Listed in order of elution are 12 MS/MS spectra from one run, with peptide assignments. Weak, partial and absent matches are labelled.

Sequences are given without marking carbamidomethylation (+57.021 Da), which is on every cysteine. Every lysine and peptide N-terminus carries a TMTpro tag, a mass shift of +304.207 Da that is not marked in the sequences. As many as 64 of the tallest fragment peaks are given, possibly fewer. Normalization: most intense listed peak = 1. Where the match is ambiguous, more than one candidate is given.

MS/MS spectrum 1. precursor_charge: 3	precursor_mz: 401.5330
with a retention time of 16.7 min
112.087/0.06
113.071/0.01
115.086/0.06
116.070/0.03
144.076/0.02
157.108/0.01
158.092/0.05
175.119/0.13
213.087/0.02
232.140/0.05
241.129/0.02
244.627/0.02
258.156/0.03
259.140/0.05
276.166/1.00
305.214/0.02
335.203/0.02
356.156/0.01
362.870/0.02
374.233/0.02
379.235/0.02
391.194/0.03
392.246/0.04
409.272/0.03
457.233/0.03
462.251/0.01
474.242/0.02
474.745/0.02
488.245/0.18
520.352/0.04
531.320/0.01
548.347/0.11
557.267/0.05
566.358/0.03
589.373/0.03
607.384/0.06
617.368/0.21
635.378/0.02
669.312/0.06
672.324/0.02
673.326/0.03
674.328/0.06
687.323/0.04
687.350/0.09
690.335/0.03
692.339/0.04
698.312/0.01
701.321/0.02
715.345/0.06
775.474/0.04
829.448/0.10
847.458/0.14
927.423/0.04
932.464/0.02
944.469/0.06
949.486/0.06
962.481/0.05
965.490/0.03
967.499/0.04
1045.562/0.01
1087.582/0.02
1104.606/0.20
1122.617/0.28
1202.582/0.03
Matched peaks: [(175.119, "y(1) +R"), (276.166, "y(2) +T"), (391.194, "y(3) +D"), (488.245, "y(4) +P"), (244.627, "y(4) 2+"), (392.246, "b(1) +S"), (548.347, "b(2) +R"), (715.345, "b(3) +S[Phospho]"), (927.423, "b(5) +PD"), (157.108, "y(1)-H2O"), (158.092, "y(1)-NH3"), (258.156, "y(2)-H2O"), (259.140, "y(2)-NH3"), (557.267, "y(5)-H3PO4"), (531.320, "b(2)-NH3"), (617.368, "b(3)-H3PO4"), (698.312, "b(3)-NH3"), (829.448, "b(5)-H3PO4"), (520.352, "a(2)"), (687.350, "a(3)"), (1202.582, "parent"), (213.087, "internal PD"), (112.087, "Imm-R-NH3"), (305.214, "tag ion")]
Match: SRS[Phospho]PDTR (confidence 0.99)
Share of listed intensity explained: 57%; Observed mass: 1201.577 Da

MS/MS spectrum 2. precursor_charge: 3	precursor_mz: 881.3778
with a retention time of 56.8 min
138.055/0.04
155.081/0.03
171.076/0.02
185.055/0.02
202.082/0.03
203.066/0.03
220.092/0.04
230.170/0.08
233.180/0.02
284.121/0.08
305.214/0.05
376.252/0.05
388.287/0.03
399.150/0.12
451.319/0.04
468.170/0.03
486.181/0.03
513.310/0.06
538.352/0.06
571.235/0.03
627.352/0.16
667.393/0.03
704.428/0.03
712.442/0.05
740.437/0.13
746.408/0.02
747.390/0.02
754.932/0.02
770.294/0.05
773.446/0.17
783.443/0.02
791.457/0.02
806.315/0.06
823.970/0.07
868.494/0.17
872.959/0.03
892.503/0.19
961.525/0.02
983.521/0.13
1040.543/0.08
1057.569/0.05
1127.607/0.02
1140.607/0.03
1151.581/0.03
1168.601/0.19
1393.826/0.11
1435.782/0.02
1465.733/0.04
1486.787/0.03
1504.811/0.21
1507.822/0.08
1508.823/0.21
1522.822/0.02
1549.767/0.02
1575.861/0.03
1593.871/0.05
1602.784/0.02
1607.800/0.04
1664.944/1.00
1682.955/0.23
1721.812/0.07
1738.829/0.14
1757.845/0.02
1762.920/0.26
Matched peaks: [(220.092, "y(2) +SN"), (806.315, "y(8)"), (376.252, "b(1) +A"), (513.310, "b(2) +H"), (627.352, "b(3) +N"), (740.437, "b(4) +L"), (868.494, "b(5) +Q"), (983.521, "b(6) +D"), (1040.543, "b(7) +G"), (1168.601, "b(8) +Q"), (202.082, "y(2)-H2O"), (203.066, "y(2)-NH3"), (1151.581, "b(8)-NH3"), (1465.733, "b(11)-H3PO4"), (1738.829, "b(14)-H3PO4"), (712.442, "a(4)"), (1140.607, "a(8)"), (399.150, "internal DPGE"), (486.181, "internal PGEDS"), (305.214, "tag ion")]
Match: AHNLQDGQIS[Phospho]DTGDPGEDSTSN (confidence 0.75); alternatively AHNLQDGQISDT[Phospho]GDPGEDSTSN (confidence 0.20)
Localization is not certain.
Species: Rattus norvegicus; Observed mass: 2641.112 Da

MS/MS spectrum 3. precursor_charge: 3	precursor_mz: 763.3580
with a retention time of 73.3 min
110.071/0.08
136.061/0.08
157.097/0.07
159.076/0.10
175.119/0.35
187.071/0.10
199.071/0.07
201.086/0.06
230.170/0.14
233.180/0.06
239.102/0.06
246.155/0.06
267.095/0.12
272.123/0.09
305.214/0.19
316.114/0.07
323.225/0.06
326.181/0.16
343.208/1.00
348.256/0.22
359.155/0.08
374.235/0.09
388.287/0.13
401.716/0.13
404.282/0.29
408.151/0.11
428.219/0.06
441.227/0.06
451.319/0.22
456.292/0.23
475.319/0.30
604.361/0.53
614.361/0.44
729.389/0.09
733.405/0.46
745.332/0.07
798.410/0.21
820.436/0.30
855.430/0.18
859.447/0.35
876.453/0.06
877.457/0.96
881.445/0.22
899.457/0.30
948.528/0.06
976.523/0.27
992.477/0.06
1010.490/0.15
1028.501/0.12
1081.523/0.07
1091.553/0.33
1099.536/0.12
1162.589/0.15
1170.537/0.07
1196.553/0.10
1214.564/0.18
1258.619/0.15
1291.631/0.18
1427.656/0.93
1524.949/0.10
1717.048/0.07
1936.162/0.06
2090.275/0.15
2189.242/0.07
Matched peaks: [(175.119, "y(1) +R"), (246.155, "y(2) +A"), (343.208, "y(3) +P"), (456.292, "y(4) +L"), (614.361, "y(6) +GT"), (729.389, "y(7) +D"), (404.282, "b(1) +V"), (475.319, "b(2) +A"), (604.361, "b(3) +E"), (733.405, "b(4) +E"), (820.436, "b(5) +S"), (877.457, "b(6) +G"), (976.523, "b(7) +V"), (1091.553, "b(8) +D"), (1162.589, "b(9) +A"), (1291.631, "b(10) +E"), (326.181, "y(3)-NH3"), (798.410, "y(8)-H3PO4"), (899.457, "y(9)-H3PO4"), (1028.501, "y(10)-H3PO4"), (1099.536, "y(11)-H3PO4"), (1214.564, "y(12)-H3PO4"), (859.447, "b(6)-H2O"), (948.528, "a(7)"), (157.097, "internal GV"), (159.076, "internal GT"), (187.071, "internal DA"), (201.086, "internal AE"), (272.123, "internal GVD"), (316.114, "internal DAE"), (359.155, "internal SGVD"), (305.214, "tag ion")]
Match: VAEESGVDAETS[Phospho]DGTLPAR (confidence 0.98)
Share of listed intensity explained: 66%; Species: Rattus norvegicus; Observed mass: 2287.052 Da

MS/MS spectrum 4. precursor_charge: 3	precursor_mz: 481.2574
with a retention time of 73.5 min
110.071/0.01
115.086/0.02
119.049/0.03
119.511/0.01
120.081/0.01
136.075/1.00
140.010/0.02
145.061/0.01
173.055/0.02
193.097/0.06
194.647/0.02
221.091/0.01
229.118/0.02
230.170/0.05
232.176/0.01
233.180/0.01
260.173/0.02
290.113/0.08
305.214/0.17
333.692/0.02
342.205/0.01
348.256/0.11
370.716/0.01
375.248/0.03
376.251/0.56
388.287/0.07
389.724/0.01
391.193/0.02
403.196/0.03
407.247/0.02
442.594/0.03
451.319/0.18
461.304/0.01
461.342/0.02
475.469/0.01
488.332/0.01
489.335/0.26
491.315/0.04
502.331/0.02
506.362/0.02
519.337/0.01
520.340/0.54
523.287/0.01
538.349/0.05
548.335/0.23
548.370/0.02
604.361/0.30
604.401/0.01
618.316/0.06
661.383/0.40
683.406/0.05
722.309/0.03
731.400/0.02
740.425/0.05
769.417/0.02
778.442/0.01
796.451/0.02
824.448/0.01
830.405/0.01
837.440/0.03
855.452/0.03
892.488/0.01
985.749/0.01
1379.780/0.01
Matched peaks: [(451.319, "y(1) +K"), (618.316, "y(2) +S[Phospho]"), (391.193, "y(3) 2+ +Y"), (376.251, "b(1) +A"), (489.335, "b(2) +L"), (604.361, "b(3) +D"), (661.383, "b(4) +G"), (824.448, "b(5) +Y"), (520.340, "y(2)-H3PO4"), (683.406, "y(3)-H3PO4"), (342.205, "y(3)-H3PO4 2+"), (740.425, "y(4)-H3PO4"), (370.716, "y(4)-H3PO4 2+"), (855.452, "y(5)-H3PO4"), (348.256, "a(1)"), (461.342, "a(2)"), (796.451, "a(5)"), (145.061, "internal DG-CO"), (173.055, "internal DG"), (193.097, "internal GY-CO"), (221.091, "internal GY"), (229.118, "internal LD"), (136.075, "Imm-Y"), (305.214, "tag ion")]
Match: ALDGYS[Phospho]K (confidence 0.99)
Share of listed intensity explained: 78%; Observed mass: 1440.750 Da

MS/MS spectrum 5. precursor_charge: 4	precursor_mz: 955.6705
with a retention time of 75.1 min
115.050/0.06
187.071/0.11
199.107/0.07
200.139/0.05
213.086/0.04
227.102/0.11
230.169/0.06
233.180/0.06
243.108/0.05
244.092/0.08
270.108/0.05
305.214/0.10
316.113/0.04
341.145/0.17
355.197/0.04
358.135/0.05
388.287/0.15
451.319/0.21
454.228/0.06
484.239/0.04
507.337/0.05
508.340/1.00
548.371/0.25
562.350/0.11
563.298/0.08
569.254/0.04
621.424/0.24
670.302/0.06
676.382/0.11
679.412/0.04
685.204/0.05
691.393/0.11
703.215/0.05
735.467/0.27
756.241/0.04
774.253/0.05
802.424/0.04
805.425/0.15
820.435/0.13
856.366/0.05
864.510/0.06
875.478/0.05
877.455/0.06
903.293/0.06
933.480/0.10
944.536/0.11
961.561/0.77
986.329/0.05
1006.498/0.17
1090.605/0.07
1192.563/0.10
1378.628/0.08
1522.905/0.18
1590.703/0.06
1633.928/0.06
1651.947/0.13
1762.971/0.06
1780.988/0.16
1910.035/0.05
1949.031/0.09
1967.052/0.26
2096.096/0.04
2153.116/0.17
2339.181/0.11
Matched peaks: [(451.319, "y(1) +K"), (548.371, "y(2) +P"), (679.412, "y(3) +M"), (563.298, "b(2) +EE"), (676.382, "b(3) +L"), (805.425, "b(4) +E"), (933.480, "b(5) +Q"), (305.214, "tag ion")]
Match: EELEQQT[Phospho]DGDCDEEDDDKDGEMPK (confidence 0.90)
Share of listed intensity explained: 14%; Observed mass: 3818.653 Da

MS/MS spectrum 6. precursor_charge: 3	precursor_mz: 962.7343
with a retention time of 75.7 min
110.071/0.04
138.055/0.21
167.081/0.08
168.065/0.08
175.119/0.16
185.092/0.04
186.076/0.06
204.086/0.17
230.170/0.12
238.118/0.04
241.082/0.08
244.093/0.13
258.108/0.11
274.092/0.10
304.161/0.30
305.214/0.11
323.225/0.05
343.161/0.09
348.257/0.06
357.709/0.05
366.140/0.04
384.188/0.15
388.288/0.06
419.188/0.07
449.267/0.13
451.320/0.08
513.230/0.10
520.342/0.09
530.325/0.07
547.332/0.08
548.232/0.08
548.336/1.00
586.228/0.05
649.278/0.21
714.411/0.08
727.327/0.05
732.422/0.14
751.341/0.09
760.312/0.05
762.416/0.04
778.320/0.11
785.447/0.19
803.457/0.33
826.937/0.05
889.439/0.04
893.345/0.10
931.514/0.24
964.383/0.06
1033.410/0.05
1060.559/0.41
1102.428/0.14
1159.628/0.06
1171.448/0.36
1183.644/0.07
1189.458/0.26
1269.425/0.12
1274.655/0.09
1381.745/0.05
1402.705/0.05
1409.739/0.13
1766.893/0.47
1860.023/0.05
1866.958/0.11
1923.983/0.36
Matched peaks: [(175.119, "y(1) +R"), (304.161, "y(2) +E"), (419.188, "y(3) +D"), (548.232, "y(4) +E"), (649.278, "y(5) +T"), (778.320, "y(6) +E"), (893.345, "y(7) +D"), (964.383, "y(8) +A"), (449.267, "b(2) +GS"), (548.336, "b(3) +V"), (732.422, "b(5) +PS"), (803.457, "b(6) +A"), (931.514, "b(7) +Q"), (1060.559, "b(8) +E"), (1159.628, "b(9) +V"), (1274.655, "b(10) +D"), (1402.705, "b(11) +Q"), (760.312, "y(6)-H2O"), (1033.410, "y(9)-H3PO4"), (530.325, "b(3)-H2O"), (714.411, "b(5)-H2O"), (785.447, "b(6)-H2O"), (520.342, "a(3)"), (167.081, "internal PS-H2O"), (185.092, "internal PS"), (244.093, "internal DQ"), (258.108, "internal QE"), (343.161, "internal VDQ"), (384.188, "internal PSAQ"), (513.230, "internal PSAQE"), (305.214, "tag ion")]
Match: GSVPSAQEVDQVSS[Phospho]S[Phospho]ADETEDER (confidence 0.60); alternatively GSVPSAQEVDQVS[Phospho]SS[Phospho]ADETEDER (confidence 0.35); alternatively GSVPSAQEVDQVS[Phospho]S[Phospho]SADETEDER (confidence 0.05)
Localization is not certain.
Observed mass: 2885.181 Da

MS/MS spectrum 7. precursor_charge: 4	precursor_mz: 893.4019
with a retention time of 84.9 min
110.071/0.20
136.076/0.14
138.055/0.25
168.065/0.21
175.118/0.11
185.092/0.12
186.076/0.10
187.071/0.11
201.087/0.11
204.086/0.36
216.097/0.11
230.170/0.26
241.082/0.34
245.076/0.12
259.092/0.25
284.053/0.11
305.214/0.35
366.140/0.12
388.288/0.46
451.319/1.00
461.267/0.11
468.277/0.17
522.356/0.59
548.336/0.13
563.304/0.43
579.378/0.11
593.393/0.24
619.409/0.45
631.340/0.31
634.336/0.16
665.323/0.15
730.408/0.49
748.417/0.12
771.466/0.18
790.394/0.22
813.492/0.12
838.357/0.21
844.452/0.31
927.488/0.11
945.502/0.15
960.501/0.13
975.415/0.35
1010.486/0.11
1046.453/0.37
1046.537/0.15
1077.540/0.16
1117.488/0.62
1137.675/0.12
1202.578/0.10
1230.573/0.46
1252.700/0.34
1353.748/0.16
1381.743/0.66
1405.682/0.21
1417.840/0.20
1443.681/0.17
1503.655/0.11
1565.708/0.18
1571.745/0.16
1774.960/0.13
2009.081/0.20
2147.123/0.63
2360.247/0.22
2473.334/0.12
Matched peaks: [(175.118, "y(1) +R"), (563.304, "y(5)"), (1503.655, "y(15)"), (468.277, "b(1) +Y"), (631.340, "b(2) +Y"), (730.408, "b(3) +V"), (844.452, "b(4) +N"), (945.502, "b(5) +T"), (1046.537, "b(6) +T"), (790.394, "y(8)-H3PO4"), (960.501, "y(10)-H3PO4"), (1405.682, "y(15)-H3PO4"), (1565.708, "y(16)-H3PO4"), (927.488, "b(5)-H2O"), (110.071, "Imm-H"), (136.076, "Imm-Y"), (305.214, "tag ion")]
Match: YYVNTTTNETTWECPSSSSGISAS[Phospho]PGPHR (confidence 0.75); alternatively YYVNTTTNETTWECPSSSSGIS[Phospho]ASPGPHR (confidence 0.10)
Localization is not certain.
Species: Rattus norvegicus; Observed mass: 3569.578 Da

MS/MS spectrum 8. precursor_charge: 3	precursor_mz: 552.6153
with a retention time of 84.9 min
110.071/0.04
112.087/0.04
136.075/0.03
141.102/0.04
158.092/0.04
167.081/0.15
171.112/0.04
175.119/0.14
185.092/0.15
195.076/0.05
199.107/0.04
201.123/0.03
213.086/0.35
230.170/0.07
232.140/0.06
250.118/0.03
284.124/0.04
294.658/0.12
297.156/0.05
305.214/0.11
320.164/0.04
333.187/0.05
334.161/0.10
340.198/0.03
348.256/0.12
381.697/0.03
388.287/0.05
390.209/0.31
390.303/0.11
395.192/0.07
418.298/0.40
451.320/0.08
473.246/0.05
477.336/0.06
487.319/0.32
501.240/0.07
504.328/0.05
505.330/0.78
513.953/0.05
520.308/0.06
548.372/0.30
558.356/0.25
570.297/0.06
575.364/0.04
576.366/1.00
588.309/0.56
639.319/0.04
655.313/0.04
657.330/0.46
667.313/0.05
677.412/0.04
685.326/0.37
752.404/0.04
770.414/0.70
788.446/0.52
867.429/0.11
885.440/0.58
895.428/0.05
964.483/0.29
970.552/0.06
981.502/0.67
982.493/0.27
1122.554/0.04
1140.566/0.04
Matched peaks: [(175.119, "y(1) +R"), (232.140, "y(2) +G"), (333.187, "y(3) +T"), (390.209, "y(4) +G"), (588.309, "y(6) +PT"), (294.658, "y(6) 2+"), (418.298, "b(1) +L"), (505.330, "b(2) +S"), (576.366, "b(3) +A"), (788.446, "b(5) +PD"), (158.092, "y(1)-NH3"), (473.246, "y(5)-H2O"), (570.297, "y(6)-H2O"), (657.330, "y(7)-H3PO4"), (770.414, "y(8)-H3PO4"), (885.440, "y(9)-H3PO4"), (982.493, "y(10)-H3PO4"), (1140.566, "y(12)-H3PO4"), (487.319, "b(2)-H2O"), (558.356, "b(3)-H2O"), (970.552, "b(7)-H3PO4"), (390.303, "a(1)"), (477.336, "a(2)"), (548.372, "a(3)"), (171.112, "internal PT-CO"), (185.092, "internal PD-CO"), (199.107, "internal PT"), (213.086, "internal PD"), (284.124, "internal APD"), (112.087, "Imm-R-NH3"), (305.214, "tag ion")]
Match: LSAPDLS[Phospho]PTGTGR (confidence 0.99)
Share of listed intensity explained: 73%; Species: Rattus norvegicus; Observed mass: 1654.824 Da

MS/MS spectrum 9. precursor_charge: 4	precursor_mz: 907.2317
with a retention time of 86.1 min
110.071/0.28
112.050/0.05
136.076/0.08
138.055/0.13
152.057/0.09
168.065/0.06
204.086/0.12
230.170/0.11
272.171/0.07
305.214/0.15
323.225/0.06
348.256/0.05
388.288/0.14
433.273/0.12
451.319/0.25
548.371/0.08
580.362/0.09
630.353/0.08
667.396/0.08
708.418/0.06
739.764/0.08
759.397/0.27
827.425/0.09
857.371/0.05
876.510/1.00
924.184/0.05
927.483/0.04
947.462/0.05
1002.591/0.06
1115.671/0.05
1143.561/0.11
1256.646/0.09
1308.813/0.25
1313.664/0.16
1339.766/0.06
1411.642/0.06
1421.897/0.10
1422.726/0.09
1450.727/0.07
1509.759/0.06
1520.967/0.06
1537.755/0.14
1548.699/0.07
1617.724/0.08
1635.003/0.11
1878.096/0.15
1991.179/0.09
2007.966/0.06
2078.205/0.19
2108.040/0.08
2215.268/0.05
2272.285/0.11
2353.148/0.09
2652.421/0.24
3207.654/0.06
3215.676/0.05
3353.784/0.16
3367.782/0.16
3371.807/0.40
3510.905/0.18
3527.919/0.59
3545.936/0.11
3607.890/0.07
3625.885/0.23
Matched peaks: [(451.319, "y(1) +K"), (580.362, "y(2) +E"), (708.418, "y(3) +Q"), (876.510, "y(5) +PA"), (1308.813, "y(6) +K"), (1421.897, "y(7) +L"), (1520.967, "y(8) +V"), (1635.003, "y(9) +N"), (1878.096, "y(11) +NE"), (1991.179, "y(12) +L"), (2078.205, "y(13) +S"), (2215.268, "y(14) +H"), (2272.285, "y(15) +G"), (433.273, "b(1) +Q"), (857.371, "b(4) +QS[Phospho]E"), (1411.642, "b(10)"), (1548.699, "b(11) +H"), (630.353, "b(3)-H3PO4"), (759.397, "b(4)-H3PO4"), (927.483, "b(6)-H3PO4"), (1143.561, "b(8)-H3PO4"), (1256.646, "b(9)-H3PO4"), (1313.664, "b(10)-H3PO4"), (1450.727, "b(11)-H3PO4"), (1537.755, "b(12)-H3PO4"), (1617.724, "b(12)-H2O"), (947.462, "b(15)-H3PO4 2+"), (2007.966, "b(16)-H3PO4"), (2652.421, "b(19)-H3PO4"), (3625.885, "parent"), (110.071, "Imm-H"), (305.214, "tag ion")]
Match: QQS[Phospho]EPASELGHSLNENVLKPAQEK (confidence 0.99)
Share of listed intensity explained: 57%; Species: Rattus norvegicus; Observed mass: 3624.898 Da

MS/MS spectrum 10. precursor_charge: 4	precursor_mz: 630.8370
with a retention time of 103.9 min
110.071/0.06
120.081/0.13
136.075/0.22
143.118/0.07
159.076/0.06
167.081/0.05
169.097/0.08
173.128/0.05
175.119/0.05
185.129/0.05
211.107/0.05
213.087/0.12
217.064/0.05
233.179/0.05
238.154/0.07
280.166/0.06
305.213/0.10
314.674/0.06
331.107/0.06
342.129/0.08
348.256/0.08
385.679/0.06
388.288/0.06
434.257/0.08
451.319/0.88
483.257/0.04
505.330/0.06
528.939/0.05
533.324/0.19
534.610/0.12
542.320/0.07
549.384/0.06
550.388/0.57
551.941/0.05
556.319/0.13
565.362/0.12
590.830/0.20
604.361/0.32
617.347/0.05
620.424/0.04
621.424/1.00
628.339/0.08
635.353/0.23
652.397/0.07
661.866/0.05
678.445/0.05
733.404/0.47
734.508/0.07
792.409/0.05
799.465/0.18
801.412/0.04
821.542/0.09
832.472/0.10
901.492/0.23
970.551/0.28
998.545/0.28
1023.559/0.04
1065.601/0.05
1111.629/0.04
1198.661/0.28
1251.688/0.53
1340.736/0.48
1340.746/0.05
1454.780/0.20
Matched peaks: [(451.319, "y(1) +K"), (550.388, "y(2) +V"), (621.424, "y(3) +A"), (734.508, "y(4) +I"), (821.542, "y(5) +S"), (434.257, "b(1) +E"), (533.324, "b(2) +V"), (604.361, "b(3) +A"), (733.404, "b(4) +E"), (832.472, "b(5) +V"), (1065.601, "y(7)-NH3"), (901.492, "b(6)-H3PO4"), (998.545, "b(7)-H3PO4"), (1111.629, "b(8)-H3PO4"), (1198.661, "b(9)-H3PO4"), (1340.736, "b(11)-H3PO4"), (1454.780, "b(12)-H3PO4"), (505.330, "a(2)"), (159.076, "internal SA"), (185.129, "internal IA"), (305.213, "tag ion")]
Match: EVAEVS[Phospho]PLSAANM[Oxidation]SIAVK (confidence 0.98)
Share of listed intensity explained: 58%; Species: Rattus norvegicus; Observed mass: 2519.319 Da

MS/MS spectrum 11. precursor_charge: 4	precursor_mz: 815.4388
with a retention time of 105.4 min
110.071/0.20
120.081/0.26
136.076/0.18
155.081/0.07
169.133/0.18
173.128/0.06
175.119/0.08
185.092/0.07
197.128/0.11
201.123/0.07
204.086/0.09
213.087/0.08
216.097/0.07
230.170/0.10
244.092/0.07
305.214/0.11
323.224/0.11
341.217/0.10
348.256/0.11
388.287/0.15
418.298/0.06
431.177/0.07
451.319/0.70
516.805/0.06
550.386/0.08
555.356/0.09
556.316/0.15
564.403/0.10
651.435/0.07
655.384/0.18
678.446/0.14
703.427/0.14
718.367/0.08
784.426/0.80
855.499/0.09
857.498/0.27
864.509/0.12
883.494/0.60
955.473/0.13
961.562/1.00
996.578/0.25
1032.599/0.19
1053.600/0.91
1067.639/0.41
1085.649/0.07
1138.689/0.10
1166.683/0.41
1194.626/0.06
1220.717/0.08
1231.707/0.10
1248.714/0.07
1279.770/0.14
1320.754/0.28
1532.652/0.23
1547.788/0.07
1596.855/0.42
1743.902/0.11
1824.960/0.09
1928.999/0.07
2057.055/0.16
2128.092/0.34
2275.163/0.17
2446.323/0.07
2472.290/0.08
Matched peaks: [(451.319, "y(1) +K"), (564.403, "y(2) +L"), (678.446, "y(3) +N"), (864.509, "y(5) +GE"), (961.562, "y(6) +P"), (1032.599, "y(7) +A"), (516.805, "y(7) 2+"), (556.316, "b(2) +HN"), (655.384, "b(3) +V"), (784.426, "b(4) +E"), (883.494, "b(5) +V"), (996.578, "b(6) +L"), (1053.600, "b(7) +G"), (1166.683, "b(8) +I"), (1279.770, "b(9) +L"), (1596.855, "b(12) +SDD"), (1824.960, "b(14) +VE"), (855.499, "a(5)"), (1138.689, "a(8)"), (155.081, "internal PG"), (173.128, "internal LS-CO"), (201.123, "internal LS"), (216.097, "internal EN-CO"), (244.092, "internal EN"), (431.177, "internal LSDD"), (110.071, "Imm-H"), (305.214, "tag ion")]
Match: HNVEVLGILSDDVETDSVAPGENLK (confidence 0.99)
Share of listed intensity explained: 59%; Species: Rattus norvegicus; Observed mass: 3257.726 Da

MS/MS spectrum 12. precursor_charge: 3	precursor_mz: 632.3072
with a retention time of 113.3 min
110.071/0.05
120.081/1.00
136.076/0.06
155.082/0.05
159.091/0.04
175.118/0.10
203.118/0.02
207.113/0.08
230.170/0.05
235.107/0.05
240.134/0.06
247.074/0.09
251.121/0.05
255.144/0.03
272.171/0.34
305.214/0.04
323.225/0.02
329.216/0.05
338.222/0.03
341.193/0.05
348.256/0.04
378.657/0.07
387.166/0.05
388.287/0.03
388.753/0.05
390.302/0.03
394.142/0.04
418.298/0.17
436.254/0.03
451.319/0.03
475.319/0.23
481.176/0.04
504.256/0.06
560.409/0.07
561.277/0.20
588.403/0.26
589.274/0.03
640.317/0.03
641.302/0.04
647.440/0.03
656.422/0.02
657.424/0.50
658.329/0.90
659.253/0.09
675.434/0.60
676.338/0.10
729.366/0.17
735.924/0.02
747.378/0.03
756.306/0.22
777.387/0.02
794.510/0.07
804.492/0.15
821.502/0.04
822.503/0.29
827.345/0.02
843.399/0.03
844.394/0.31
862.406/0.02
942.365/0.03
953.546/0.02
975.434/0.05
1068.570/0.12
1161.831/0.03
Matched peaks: [(175.118, "y(1) +R"), (272.171, "y(2) +P"), (659.253, "y(5) +GYS[Phospho]"), (756.306, "y(6) +P"), (378.657, "y(6) 2+"), (827.345, "y(7) +A"), (942.365, "y(8) +D"), (418.298, "b(1) +L"), (475.319, "b(2) +G"), (588.403, "b(3) +L"), (675.434, "b(4) +S"), (822.503, "b(5) +F"), (953.546, "b(6) +M"), (1068.570, "b(7) +D"), (255.144, "y(2)-NH3"), (341.193, "y(3)-H3PO4"), (504.256, "y(4)-H3PO4"), (561.277, "y(5)-H3PO4"), (658.329, "y(6)-H3PO4"), (729.366, "y(7)-H3PO4"), (844.394, "y(8)-H3PO4"), (975.434, "y(9)-H3PO4"), (657.424, "b(4)-H2O"), (804.492, "b(5)-H2O"), (390.302, "a(1)"), (560.409, "a(3)"), (647.440, "a(4)"), (794.510, "a(5)"), (155.082, "internal PG"), (207.113, "internal SF-CO"), (235.107, "internal SF"), (247.074, "internal MD"), (394.142, "internal FMD"), (481.176, "internal SFMD"), (120.081, "Imm-F"), (136.076, "Imm-Y"), (305.214, "tag ion")]
Match: LGLSFMDAPGYS[Phospho]PR (confidence 0.99)
Share of listed intensity explained: 87%; Observed mass: 1893.900 Da

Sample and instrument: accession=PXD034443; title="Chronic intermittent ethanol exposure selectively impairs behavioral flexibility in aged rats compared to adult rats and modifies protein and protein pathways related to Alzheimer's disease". The sample under study is from Rattus norvegicus. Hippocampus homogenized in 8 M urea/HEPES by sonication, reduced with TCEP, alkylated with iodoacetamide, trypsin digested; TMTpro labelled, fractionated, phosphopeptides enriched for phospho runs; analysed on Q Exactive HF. The peptides come from proteins digested with trypsin. The instrument was Q Exactive HF.